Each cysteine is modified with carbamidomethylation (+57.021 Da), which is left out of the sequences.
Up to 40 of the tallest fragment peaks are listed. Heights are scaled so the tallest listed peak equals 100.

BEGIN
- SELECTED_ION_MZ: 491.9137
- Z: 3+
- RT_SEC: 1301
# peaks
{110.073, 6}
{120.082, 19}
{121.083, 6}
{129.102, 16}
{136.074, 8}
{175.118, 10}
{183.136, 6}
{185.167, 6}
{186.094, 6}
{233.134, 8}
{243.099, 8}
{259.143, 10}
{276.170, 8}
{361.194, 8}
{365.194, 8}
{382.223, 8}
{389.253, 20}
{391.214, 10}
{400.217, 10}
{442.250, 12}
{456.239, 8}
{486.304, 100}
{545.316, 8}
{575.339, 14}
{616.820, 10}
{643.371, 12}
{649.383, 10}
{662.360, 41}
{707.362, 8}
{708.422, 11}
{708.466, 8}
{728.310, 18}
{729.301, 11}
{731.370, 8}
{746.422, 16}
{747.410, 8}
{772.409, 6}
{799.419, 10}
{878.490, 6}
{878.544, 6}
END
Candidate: NIHM(ox)DTPYPITR
Confidence: high
Mods: oxidation on M4
Intensity explained: 40%
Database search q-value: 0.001
Observed mass: 1472.719 Da
Fragment ions: 110.073: imm(H) | 136.074: imm(Y) | 175.118: y1 | 259.143: y2-NH3 | 276.170: y2 | 365.194: b3 | 389.253: y3 | 486.304: y4 | 728.310: b6 | 746.422: y6

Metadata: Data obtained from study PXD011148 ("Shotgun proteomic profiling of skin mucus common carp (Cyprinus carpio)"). Species: Cyprinus carpio. The proteins were cleaved with trypsin. Measurements were performed with TripleTOF 5600 as the instrument.